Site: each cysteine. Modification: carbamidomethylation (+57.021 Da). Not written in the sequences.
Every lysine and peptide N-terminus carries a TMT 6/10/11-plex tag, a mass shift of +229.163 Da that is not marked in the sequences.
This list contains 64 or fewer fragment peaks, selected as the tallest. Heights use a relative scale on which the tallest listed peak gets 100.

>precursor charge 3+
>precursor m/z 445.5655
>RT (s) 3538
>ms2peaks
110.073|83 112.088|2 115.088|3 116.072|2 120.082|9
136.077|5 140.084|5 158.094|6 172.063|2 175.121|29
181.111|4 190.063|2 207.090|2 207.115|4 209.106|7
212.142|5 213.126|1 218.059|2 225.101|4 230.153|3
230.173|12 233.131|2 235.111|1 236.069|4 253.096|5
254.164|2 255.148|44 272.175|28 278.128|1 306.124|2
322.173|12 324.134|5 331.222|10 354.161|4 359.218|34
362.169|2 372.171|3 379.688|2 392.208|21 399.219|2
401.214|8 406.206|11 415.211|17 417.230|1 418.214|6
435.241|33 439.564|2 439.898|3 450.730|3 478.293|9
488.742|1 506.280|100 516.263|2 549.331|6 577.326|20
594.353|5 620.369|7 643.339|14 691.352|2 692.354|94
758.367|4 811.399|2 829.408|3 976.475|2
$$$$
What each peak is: 175.121 is y1 | 272.175 is y2 | 435.241 is y3 | 643.339 is y5 | 322.173 is y5^2 | 758.367 is y6 | 379.688 is y6^2 | 976.475 is y8 | 488.742 is y8^2 | 359.218 is b1 | 577.326 is b3 | 692.354 is b4 | 829.408 is b5 | 415.211 is b5^2 | 450.730 is b6^2 | 158.094 is y1-17 | 254.164 is y2-18 | 255.148 is y2-17 | 417.230 is y3-18 | 418.214 is y3-17 | 811.399 is b5-18 | 406.206 is b5-18^2 | 331.222 is a1 | 478.293 is a2 | 549.331 is a3 | 439.564 is parent-18^3 | 181.111 is int(HA-28) | 207.115 is int(AY-28) | 209.106 is int(HA) | 225.101 is int(DH-28) | 235.111 is int(AY) | 253.096 is int(DH) | 324.134 is int(ADH) | 372.171 is int(HAY) | 110.073 is imm(H) | 112.088 is imm(R-17) | 120.082 is imm(F) | 136.077 is imm(Y) | 230.173 is intact tag | 439.898 is parent-18^3+i
Best match: EFADHAYPR [very high, 99%]
Formula: C58[13C]4H88N15[15N]O17
Precursor error: +9.6 ppm
Bonds covered: 7 of 8
Organism: Desulfitobacterium hafniense

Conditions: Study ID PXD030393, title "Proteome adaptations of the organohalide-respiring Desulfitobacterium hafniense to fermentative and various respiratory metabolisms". Sample: Desulfitobacterium hafniense DCB-2. Sample details: strain: DCB-2; material: cells; extract: OFF-Gel peptide fraction; fraction: 05. The protein sample was treated with trypsin for digestion. Setup: Orbitrap Fusion Lumos, HCD.